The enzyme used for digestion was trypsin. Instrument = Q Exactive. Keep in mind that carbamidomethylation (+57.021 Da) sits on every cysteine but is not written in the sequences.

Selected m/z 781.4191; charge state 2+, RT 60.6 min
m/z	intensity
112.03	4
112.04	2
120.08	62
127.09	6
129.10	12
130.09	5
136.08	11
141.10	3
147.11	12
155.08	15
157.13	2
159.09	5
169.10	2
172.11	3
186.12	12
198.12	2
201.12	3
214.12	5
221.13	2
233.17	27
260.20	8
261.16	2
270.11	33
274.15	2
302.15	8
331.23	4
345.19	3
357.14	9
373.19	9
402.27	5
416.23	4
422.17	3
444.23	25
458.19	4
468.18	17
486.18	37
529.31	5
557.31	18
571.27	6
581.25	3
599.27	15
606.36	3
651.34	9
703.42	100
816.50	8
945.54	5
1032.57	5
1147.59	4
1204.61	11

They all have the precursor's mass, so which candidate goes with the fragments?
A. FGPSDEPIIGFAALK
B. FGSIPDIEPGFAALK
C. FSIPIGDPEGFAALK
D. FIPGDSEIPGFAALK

D, i.e. FIPGDSEIPGFAALK. Compare the matched b and y ions: 6 for A, 7 for B, 5 for C and 13 for D.

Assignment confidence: 99%
What each peak is: 120.08 -> Imm-F | 127.09 -> int. PG-28 | 129.10 -> y1-18 | 130.09 -> y1-17 | 147.11 -> y1 | 155.08 -> int. PG | 233.17 -> a2 | 260.20 -> y2 | 261.16 -> b2 | 270.11 -> int. PGD | 302.15 -> int. PGF | 331.23 -> y3 | 357.14 -> int. PGDS | 373.19 -> int. PGFA | 402.27 -> y4 | 444.23 -> int. PGFAA | 486.18 -> int. PGDSE | 557.31 -> int. PGFAAL | 599.27 -> int. PGDSEI | 606.36 -> y6 | 651.34 -> y13^2 | 703.42 -> y7 | 816.50 -> y8 | 945.54 -> y9 | 1032.57 -> y10 | 1147.59 -> y11 | 1204.61 -> y12